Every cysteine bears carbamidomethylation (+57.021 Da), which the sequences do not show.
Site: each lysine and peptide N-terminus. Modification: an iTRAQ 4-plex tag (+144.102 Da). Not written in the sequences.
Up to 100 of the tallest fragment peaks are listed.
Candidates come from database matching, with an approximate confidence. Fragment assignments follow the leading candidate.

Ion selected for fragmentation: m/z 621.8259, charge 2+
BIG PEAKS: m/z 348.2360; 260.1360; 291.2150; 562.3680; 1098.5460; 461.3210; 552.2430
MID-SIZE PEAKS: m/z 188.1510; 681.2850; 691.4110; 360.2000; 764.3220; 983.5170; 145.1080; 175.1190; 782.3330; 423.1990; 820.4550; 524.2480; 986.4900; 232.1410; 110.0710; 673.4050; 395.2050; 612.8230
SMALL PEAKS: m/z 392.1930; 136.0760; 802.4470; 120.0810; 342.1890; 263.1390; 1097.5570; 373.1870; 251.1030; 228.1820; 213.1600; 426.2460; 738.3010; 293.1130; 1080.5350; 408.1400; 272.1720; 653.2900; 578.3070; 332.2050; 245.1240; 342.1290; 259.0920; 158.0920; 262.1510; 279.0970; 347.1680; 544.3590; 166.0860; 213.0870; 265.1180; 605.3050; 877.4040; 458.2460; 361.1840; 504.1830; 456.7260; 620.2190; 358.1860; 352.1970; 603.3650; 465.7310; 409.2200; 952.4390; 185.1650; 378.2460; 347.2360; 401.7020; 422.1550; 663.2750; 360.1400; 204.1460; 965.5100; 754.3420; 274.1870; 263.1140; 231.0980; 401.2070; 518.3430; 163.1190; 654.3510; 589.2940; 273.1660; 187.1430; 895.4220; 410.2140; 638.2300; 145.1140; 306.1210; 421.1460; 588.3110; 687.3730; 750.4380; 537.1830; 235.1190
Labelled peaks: y1 +K 291.2150 | y2 +G 348.2360 | y3 +I 461.3210 | y4 +T 562.3680 | y5 +E 691.4110 | y6 +E 820.4550 | y7 +Y 983.5170 | b1 +D 260.1360 | b2 +Y 423.1990 | b3 +E 552.2430 | b4 +E 681.2850 | b5 +T 782.3330 | b6 +I 895.4220 | b7 +G 952.4390 | y1-17 274.1870 | y4-18 544.3590 | y5-18 673.4050 | y6-18 802.4470 | y7-18 965.5100 | b4-18 663.2750 | b5-18 764.3220 | b6-18 877.4040 | a1 232.1410 | a2 395.2050 | a3 524.2480 | a4 653.2900 | a5 754.3420 | precursor-18^2 612.8230 | int. ET-18 213.0870 | int. ET 231.0980 | int. EE 259.0920 | int. YE-28 265.1180 | int. YE 293.1130 | int. EET-18 342.1290 | int. EET 360.1400 | int. YEE 422.1550 | imm. Y 136.0760 | whole tag 145.1080
First choice: DYEETIGK
Match confidence: secure
Lower-ranked matches: none
Formula: C49[13C]6H87N11[15N]2O19 | Matched intensity: 64% | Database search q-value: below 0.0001 | Protein: Alpha-aminoadipic semialdehyde dehydrogenase (Aldh7a1, Q9DBF1) | Protein positions: 87-94 | Organism: Mus musculus | Order taken from the database: none

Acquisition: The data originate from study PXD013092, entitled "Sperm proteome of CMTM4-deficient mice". Source organism: Mus musculus. The sample: material: sperm; itraq mix: Cmtm4 knockout and wild type. Enzyme: trypsin. The mass spectrometer was Q Exactive.